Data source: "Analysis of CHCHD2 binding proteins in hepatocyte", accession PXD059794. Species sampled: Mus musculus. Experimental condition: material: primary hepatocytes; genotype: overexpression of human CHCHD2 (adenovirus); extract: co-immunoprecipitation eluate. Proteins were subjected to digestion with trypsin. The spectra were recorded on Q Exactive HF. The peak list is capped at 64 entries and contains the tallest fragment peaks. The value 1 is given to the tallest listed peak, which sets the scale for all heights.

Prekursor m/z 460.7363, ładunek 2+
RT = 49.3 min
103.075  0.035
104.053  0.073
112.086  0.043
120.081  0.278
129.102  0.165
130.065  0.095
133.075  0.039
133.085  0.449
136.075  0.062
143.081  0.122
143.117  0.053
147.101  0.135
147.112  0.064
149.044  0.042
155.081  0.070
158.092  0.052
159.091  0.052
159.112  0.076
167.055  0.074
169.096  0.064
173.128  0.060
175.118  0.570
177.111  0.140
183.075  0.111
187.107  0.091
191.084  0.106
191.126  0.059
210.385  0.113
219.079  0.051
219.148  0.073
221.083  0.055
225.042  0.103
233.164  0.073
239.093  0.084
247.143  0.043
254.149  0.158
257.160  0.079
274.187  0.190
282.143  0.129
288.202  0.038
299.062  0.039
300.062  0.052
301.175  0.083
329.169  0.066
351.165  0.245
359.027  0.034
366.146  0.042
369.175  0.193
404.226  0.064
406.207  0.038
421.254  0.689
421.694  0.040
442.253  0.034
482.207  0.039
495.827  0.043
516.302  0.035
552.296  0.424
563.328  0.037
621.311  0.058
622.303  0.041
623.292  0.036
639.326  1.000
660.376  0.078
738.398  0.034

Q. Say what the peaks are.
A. 639.33 [y5+]; 421.25 [y3+]; 175.12 [y1+]; 552.30 [y4+]; 120.08 [Imm-F]; 351.17 [b4-H2O+]; 369.18 [b4+]; 274.19 [y2+]; 254.15 [a3+]; 282.14 [b3+]; 183.08 [b2+]; 191.08 [internal SM-CO]; 187.11 [internal VS]; 257.16 [y2-NH3+]; 159.11 [internal VS-CO]; 219.15 [internal FV-CO]; 104.05 [Imm-M]; 155.08 [a2+]; 169.10 [internal VS-H2O]; 404.23 [y3-NH3+]; 621.31 [y5-H2O+]; 158.09 [y1-NH3+]; 219.08 [internal SM]; 247.14 [internal FV]; 112.09 [Imm-R-NH3]; 366.15 [internal SMF]; 622.30 [y5-NH3+]; 482.21 [b5-H2O+]; 738.40 [y6+]

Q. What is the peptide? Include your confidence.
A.
1. [-17.0265]-QAVSMFVR 99%